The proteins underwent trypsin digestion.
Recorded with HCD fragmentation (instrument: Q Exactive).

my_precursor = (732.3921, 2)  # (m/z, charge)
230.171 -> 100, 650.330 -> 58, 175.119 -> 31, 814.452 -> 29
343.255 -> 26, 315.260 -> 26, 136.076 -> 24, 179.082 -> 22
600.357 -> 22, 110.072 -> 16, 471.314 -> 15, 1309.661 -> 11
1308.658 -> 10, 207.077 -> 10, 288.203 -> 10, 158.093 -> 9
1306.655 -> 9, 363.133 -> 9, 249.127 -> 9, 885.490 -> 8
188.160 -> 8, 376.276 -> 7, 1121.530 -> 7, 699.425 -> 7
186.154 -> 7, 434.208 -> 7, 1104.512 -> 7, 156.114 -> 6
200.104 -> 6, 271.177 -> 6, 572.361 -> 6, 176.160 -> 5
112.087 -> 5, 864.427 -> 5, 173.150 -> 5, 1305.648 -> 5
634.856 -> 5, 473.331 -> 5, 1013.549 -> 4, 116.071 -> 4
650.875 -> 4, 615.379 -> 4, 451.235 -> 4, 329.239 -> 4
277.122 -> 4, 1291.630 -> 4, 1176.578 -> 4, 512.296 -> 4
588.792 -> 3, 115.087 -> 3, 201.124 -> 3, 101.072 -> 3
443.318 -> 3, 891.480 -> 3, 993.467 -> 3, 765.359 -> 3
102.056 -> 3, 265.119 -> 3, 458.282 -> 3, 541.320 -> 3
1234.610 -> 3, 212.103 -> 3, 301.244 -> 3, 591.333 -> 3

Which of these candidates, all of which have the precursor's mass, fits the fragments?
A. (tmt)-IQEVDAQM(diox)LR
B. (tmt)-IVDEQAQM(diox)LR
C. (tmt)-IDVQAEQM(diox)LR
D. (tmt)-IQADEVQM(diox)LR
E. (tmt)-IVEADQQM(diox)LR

Best fit: A
The matched b and y ions number 16 for A, 10 for B, 9 for C, 10 for D and 8 for E.

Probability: 0.90
Explained peaks: immonium Q 101.072, immonium E 102.056, immonium R-NH3 112.087, y1-NH3+ 158.093, y1+ 175.119, int AQ 200.104, cleaved tag 230.171, int M(diox)L-CO 249.127, y2-NH3+ 271.177, int M(diox)L 277.122, y2+ 288.203, a1+ 315.260, b1+ 343.255, int AQM(diox) 363.133, y3-NH3+ 434.208, a2+ 443.318, y3+ 451.235, b2+ 471.314, a3+ 572.361, b3+ 600.357, y5+ 650.330, b4+ 699.425, y6+ 765.359, b5+ 814.452, y7+ 864.427, b6+ 885.490, y8+ 993.467, b7+ 1013.549, y9+ 1121.530, b8+ 1176.578